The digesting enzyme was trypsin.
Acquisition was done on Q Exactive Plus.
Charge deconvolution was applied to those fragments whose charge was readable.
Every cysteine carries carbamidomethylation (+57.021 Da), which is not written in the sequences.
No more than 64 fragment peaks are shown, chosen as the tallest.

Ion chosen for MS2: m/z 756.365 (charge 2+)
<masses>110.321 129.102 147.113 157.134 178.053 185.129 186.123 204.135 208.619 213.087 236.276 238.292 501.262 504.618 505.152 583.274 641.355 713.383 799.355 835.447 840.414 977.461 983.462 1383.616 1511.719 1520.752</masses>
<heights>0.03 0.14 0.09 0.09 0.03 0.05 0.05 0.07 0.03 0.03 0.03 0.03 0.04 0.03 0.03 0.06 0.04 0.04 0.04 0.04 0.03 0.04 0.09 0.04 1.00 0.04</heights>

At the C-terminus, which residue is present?
K = lysine.

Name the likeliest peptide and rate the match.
{"KGDEVLASEYSEGK": "confident"}

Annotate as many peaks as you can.
1511.719  precursor
129.102  y1-H2O
983.462  y9
147.113  y1
204.135  y2
583.274  y5
186.123  b2
1383.616  y13
799.355  y7
713.383  b7